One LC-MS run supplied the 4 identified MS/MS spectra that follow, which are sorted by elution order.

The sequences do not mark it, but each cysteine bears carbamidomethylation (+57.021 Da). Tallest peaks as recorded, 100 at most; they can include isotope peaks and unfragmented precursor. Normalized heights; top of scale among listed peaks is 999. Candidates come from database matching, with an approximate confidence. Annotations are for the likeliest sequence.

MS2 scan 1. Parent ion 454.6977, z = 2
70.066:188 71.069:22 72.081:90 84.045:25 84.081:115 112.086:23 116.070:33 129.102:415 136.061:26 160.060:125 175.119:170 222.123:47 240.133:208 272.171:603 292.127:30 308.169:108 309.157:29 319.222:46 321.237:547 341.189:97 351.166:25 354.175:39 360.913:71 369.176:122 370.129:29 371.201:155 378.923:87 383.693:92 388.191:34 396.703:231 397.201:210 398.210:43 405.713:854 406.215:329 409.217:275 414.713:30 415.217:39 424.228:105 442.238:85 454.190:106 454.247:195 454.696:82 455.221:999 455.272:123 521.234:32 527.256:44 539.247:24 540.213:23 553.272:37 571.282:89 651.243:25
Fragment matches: 175.119 is y_1 +R; 272.171 is y_2 +P; 540.213 is y_4 +TS[+79.9663]; 240.133 is b_2 +[-17.0265]-QK; 369.176 is b_3 +E; 341.189 is y_3-H3PO4; 442.238 is y_4-H3PO4; 571.282 is y_5-H3PO4; 651.243 is y_5-H2O; 222.123 is b_2-H2O; 351.166 is b_3-H2O; 539.247 is b_5-H3PO4; 84.045 is a_1; 454.696 is parent^2; 70.066 is imm(P); 84.081 is imm(K-NH3); 112.086 is imm(R-NH3); 71.069 is imm(P) iso1
ID: [-17.0265]-QKETS[+79.9663]PR [0.95]
Monoisotopic mass: 907.3801 Da
Mass error: +0.9 ppm
Precursor neutral mass: 907.381 Da
Order not fixed by the main ion series: Q1-K2, T4-S5

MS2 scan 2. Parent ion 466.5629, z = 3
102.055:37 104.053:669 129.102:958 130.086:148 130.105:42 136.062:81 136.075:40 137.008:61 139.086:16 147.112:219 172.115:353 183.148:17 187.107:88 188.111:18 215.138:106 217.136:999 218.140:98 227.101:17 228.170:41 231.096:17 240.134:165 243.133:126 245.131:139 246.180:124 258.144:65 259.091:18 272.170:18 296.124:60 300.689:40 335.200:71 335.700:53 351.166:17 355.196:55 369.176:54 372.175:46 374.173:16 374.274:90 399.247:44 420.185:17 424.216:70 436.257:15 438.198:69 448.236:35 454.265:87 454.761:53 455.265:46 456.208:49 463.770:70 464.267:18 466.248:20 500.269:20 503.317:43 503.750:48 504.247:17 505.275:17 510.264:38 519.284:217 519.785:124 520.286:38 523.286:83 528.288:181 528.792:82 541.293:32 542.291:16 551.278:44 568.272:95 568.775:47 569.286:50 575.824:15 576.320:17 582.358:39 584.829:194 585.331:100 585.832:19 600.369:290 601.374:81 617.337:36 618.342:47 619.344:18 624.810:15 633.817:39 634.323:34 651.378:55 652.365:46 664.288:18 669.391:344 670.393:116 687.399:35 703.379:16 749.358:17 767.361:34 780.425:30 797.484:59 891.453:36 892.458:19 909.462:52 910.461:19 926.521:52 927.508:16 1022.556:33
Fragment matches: 147.112 is y_1 +K; 246.180 is y_2 +V; 374.274 is y_3 +K; 503.317 is y_4 +E; 600.369 is y_5 +P; 300.689 is y_5^2; 767.361 is y_6 +S[+79.9663]; 448.236 is y_7^2 +K; 633.817 is y_10^2 +LEE; 245.131 is b_2 +ML; 374.173 is b_3 +E; 129.102 is y_1-H2O; 130.086 is y_1-NH3; 228.170 is y_2-H2O; 582.358 is y_5-H2O; 669.391 is y_6-H3PO4; 749.358 is y_6-H2O; 335.200 is y_6-H3PO4^2; 797.484 is y_7-H3PO4; 399.247 is y_7-H3PO4^2; 926.521 is y_8-H3PO4; 463.770 is y_8-H3PO4^2; 503.750 is y_8-H2O^2; 528.288 is y_9-H3PO4^2; 568.272 is y_9-H2O^2; 584.829 is y_10-H3PO4^2; 624.810 is y_10-H2O^2; 217.136 is a_2; 215.138 is int LE-CO; 227.101 is int PE; 231.096 is int EE-CO; 240.134 is int EK-H2O; 243.133 is int LE; 258.144 is int EK; 259.091 is int EE; 355.196 is int PEK; 372.175 is int LEE; 454.265 is int PEKV; 500.269 is int LEEK; 102.055 is imm(E); 104.053 is imm(M); 130.105 is y_1-H2O iso1; 218.140 is a_2 iso1; 335.700 is y_6-H3PO4^2 iso1; 455.265 is int PEKV iso1; 464.267 is y_8-H3PO4^2 iso1; 504.247 is y_8-H2O^2 iso1; 528.792 is y_9-H3PO4^2 iso1; 568.775 is y_9-H2O^2 iso1; 585.331 is y_10-H3PO4^2 iso1; 585.832 is y_10-H3PO4^2 iso2; 601.374 is y_5 iso1; 634.323 is y_10^2 iso1; 670.393 is y_6-H3PO4 iso1
ID: MLEEKS[+79.9663]PEKVK [0.99]
Monoisotopic mass: 1396.6673 Da
Mass error: -0.3 ppm
Precursor neutral mass: 1396.667 Da
Order not fixed by the main ion series: none

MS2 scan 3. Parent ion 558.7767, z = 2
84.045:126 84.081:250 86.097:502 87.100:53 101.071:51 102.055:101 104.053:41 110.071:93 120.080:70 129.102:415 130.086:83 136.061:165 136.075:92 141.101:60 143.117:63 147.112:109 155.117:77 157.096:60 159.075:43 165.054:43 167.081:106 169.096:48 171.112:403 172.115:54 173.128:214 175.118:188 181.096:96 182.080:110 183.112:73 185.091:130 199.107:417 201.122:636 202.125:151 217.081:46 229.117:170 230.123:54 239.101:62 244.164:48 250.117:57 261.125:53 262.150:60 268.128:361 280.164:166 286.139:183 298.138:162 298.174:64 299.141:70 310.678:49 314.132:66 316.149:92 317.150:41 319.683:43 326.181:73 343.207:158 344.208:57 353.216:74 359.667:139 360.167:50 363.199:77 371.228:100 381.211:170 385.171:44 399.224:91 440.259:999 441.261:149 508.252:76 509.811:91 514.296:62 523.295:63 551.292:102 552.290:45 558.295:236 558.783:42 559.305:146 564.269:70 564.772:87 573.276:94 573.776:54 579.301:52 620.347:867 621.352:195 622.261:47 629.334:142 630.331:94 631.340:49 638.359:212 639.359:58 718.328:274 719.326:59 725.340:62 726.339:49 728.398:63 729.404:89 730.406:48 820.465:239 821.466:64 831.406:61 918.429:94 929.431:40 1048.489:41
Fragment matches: 175.118 is y_1 +R; 343.207 is y_3 +PA; 440.259 is y_4 +P; 718.328 is y_6 +PT[+79.9663]; 359.667 is y_6^2; 831.406 is y_7 +L; 918.429 is y_8 +S; 508.252 is y_9^2 +P; 199.107 is b_2 +TP; 286.139 is b_3 +S; 399.224 is b_4 +L; 326.181 is y_3-NH3; 523.295 is y_5-H3PO4; 262.150 is y_5-H3PO4^2; 620.347 is y_6-H3PO4; 310.678 is y_6-H3PO4^2; 820.465 is y_8-H3PO4; 181.096 is b_2-H2O; 268.128 is b_3-H2O; 381.211 is b_4-H2O; 579.301 is b_6-H3PO4; 171.112 is a_2; 371.228 is a_4; 141.101 is int PA-CO; 157.096 is int PS-CO; 167.081 is int PS-H2O; 169.096 is int PA; 173.128 is int SL-CO; 183.112 is int SL-H2O; 185.091 is int PS; 201.122 is int SL; 280.164 is int PSL-H2O; 298.174 is int PSL; 86.097 is imm(L/I); 87.100 is imm(L/I) iso1; 172.115 is a_2 iso1; 202.125 is int SL iso1; 344.208 is y_3 iso1; 360.167 is y_6^2 iso1; 441.261 is y_4 iso1; 621.352 is y_6-H3PO4 iso1; 719.326 is y_6 iso1; 821.466 is y_8-H3PO4 iso1
ID: TPSLPT[+79.9663]PPAR [0.99]
Monoisotopic mass: 1115.5376 Da
Mass error: +1.1 ppm
Precursor neutral mass: 1115.539 Da
Order not fixed by the main ion series: P5-T6, P8-A9

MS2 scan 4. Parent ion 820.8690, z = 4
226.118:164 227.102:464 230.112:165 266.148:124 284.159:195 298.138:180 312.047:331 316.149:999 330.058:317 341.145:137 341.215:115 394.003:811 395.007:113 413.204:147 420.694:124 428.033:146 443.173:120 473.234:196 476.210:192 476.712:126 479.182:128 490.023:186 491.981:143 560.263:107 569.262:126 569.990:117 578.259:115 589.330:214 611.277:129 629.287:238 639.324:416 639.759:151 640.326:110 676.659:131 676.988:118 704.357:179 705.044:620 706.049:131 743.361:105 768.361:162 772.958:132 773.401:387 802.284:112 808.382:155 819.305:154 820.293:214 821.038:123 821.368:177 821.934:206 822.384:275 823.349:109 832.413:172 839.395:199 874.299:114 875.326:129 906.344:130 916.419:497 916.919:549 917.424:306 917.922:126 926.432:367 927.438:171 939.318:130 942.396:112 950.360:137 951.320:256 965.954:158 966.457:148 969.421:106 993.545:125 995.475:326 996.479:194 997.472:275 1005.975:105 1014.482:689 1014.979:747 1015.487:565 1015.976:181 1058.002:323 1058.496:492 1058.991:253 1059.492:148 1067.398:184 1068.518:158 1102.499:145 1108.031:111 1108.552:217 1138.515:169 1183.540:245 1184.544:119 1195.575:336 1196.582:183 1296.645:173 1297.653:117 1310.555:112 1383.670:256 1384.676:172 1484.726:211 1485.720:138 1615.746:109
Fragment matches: 589.330 is y_5; 704.357 is y_6 +D; 832.413 is y_7 +Q; 995.475 is y_8 +Y; 1108.552 is y_9 +L; 1195.575 is y_10 +S; 1296.645 is y_11 +T; 1383.670 is y_12 +S; 1484.726 is y_13 +T; 1615.746 is y_14 +M; 808.382 is y_14^2; 916.419 is y_16^2 +SE; 611.277 is y_16^3; 965.954 is y_17^2 +V; 1014.482 is y_18^2 +P; 676.659 is y_18^3; 1058.002 is y_19^2 +S; 473.234 is b_4; 560.263 is b_5 +S; 1067.398 is b_9; 316.149 is y_3-NH3; 1005.975 is y_18-NH3^2; 629.287 is b_6-H3PO4; 969.421 is b_9-H3PO4; 578.259 is b_11-H3PO4^2; 266.148 is int VSP-H2O; 284.159 is int VSP; 341.145 is int PDQ; 413.204 is int PVSE; 676.988 is y_18^3 iso1; 916.919 is y_16^2 iso1; 917.424 is y_16^2 iso2; 917.922 is y_16^2 iso3; 966.457 is y_17^2 iso1; 996.479 is y_8 iso1; 1014.979 is y_18^2 iso1; 1015.487 is y_18^2 iso2; 1058.496 is y_19^2 iso1; 1058.991 is y_19^2 iso2; 1059.492 is y_19^2 iso3; 1196.582 is y_10 iso1; 1297.653 is y_11 iso1; 1384.676 is y_12 iso1; 1485.720 is y_13 iso1
ID: SEKQSS[+79.9663]PDQVSPVSEMTSTSLYQDKQEGK [0.95]
Monoisotopic mass: 3279.4490 Da
Mass error: -0.6 ppm
Precursor neutral mass: 3279.447 Da
Order not fixed by the main ion series: S1-Q4, S6-Q9, S14-E15, K25-K29

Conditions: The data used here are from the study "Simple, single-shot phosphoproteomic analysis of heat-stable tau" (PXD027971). Organisms in this study: Macaca mulatta and Rattus norvegicus. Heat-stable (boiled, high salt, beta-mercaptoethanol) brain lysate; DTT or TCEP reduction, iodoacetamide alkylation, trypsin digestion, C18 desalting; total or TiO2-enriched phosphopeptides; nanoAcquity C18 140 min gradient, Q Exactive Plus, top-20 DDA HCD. Enzyme: trypsin.